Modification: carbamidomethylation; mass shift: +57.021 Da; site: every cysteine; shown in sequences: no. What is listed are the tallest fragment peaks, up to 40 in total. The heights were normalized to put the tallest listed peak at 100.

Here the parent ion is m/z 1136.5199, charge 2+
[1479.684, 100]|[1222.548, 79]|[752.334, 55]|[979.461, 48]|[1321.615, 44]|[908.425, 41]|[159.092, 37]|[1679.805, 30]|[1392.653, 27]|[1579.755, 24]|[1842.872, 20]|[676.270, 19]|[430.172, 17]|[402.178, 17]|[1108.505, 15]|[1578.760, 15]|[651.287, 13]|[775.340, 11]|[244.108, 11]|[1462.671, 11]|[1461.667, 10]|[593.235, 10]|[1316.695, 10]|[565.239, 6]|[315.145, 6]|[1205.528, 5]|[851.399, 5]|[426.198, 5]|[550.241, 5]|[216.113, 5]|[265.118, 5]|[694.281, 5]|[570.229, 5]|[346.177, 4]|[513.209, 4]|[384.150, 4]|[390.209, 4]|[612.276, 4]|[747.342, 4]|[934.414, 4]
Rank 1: DAGWYTVSAVNEAGVTTCNTR [99%]
PTMs: only the fixed ones; Elemental formula: C95H146N28O35S; Intensity explained: 94%; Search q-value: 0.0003; From protein: Myotilin (Myot, Q9JIF9); Protein positions: 415-435; Species: Mus musculus; Measured neutral mass: 2271.025 Da
Explained peaks: 159.092 immonium W, 216.113 int(GW-28), 244.108 int(GW), 265.118 int(YT), 315.145 int(AGW), 390.209 y3, 402.178 a4, 430.172 b4, 550.241 y4, 565.239 a5, 593.235 b5, 651.287 y5, 676.270 b6-18, 694.281 b6, 752.334 y6, 775.340 b7-18, 851.399 y7, 908.425 y8, 979.461 y9, 1108.505 y10, 1205.528 y11-17, 1222.548 y11, 1321.615 y12, 1392.653 y13, 1461.667 y14-18, 1462.671 y14-18 isotope, 1479.684 y14, 1578.760 y15, 1579.755 y15 isotope, 1679.805 y16, 1842.872 y17

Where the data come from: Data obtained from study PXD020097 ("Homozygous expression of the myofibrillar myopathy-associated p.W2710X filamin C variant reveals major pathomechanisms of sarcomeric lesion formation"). Organism of origin: Mus musculus. Laser microdissection of type I and II soleus fiber sarcoplasm; formic acid lysis, reduction/alkylation, tryptic digestion; ~200 ng peptides on UltiMate 3000 nano LC coupled to Q Exactive, label-free DDA; Mascot search, spectral counting. Conditions of this sample: material: soleus muscle fiber sarcoplasm, laser-microdissected; extract: tryptic digest. Protease: trypsin. Instrument used: Q Exactive.